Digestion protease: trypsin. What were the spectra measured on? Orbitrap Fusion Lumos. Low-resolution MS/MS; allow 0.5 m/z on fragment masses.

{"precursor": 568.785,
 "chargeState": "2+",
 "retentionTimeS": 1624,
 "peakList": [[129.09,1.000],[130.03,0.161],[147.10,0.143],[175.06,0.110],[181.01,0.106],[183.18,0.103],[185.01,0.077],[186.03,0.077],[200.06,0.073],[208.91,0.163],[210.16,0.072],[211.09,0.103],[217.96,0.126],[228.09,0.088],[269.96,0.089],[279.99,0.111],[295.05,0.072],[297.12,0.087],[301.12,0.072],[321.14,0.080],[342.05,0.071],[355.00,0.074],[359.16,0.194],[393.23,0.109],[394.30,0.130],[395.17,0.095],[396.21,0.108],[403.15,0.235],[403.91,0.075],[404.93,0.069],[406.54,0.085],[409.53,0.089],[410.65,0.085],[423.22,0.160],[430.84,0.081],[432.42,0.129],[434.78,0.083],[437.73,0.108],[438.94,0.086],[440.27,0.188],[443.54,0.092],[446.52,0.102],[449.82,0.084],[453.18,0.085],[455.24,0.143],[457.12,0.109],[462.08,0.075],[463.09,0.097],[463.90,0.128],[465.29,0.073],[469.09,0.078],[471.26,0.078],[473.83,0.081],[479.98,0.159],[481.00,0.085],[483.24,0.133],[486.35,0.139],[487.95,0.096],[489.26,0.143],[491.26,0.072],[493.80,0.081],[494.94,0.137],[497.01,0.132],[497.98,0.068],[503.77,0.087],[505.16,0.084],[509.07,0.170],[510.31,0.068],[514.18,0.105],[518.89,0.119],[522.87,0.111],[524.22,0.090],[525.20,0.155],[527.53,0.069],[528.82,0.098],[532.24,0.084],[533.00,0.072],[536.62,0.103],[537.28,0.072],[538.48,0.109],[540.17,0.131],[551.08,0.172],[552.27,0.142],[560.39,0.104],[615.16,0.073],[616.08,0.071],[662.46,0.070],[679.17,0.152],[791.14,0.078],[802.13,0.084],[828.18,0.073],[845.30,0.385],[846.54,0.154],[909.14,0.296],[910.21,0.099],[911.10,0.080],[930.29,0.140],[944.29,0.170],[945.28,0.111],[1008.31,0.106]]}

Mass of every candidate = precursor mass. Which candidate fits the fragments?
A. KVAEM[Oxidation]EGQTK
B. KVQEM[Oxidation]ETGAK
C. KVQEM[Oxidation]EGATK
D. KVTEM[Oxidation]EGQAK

D; KVTEM[Oxidation]EGQAK.

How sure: almost certain, 99%
Fragment assignments:
* 129.09 = y_1-H2O
* 147.10 = y_1
* 211.09 = b_2-NH3
* 217.96 = y_2
* 228.09 = b_2
* 301.12 = a_3
* 403.15 = y_4
* 440.27 = b_4-H2O
* 455.24 = y_8 2+
* 532.24 = y_5
* 679.17 = y_6
* 909.14 = y_8
* 910.21 = y_8 iso1
* 1008.31 = y_9